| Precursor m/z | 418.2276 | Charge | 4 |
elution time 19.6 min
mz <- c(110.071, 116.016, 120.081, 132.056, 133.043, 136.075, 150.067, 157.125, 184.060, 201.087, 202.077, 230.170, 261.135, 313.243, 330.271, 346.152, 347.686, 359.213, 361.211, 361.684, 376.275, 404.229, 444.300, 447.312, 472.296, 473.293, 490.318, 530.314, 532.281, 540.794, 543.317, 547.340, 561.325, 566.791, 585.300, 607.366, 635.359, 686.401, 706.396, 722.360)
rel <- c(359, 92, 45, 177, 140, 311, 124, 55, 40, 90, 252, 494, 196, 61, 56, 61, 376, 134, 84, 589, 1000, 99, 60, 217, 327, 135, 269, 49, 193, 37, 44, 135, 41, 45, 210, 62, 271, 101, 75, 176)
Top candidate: (tmt)-HSMHIIDC(cam)AK(tmt) (fairly high)
Chemical formula: C66[13C]8H122N18[15N]2O19S2 | Calculated monoisotopic mass: 1668.8846 Da | Matched intensity: 46% | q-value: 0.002 | Residues the ladder does not order: H1-M3, I5-D7
Labelled peaks:
* 110.07 = H immonium
* 133.04 = C(cam) immonium
* 230.17 = intact tag
* 361.68 = b4(2+)
* 376.28 = y1
* 447.31 = y2
* 532.28 = b7(2+)
* 585.30 = b3
* 722.36 = b4

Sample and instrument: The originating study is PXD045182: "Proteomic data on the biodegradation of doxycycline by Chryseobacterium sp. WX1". Taxonomy: Chryseobacterium sp. P567. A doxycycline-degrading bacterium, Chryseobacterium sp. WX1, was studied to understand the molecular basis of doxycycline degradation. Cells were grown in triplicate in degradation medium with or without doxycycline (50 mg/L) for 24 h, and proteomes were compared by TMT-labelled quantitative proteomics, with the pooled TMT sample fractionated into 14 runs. Experimental condition: strain: WX1; material: cells; time: 24 h; medium: doxycycline degradation medium. Peptides were produced with trypsin as the protease. Instrument used: Orbitrap Exploris 480. Fragmentation used: HCD.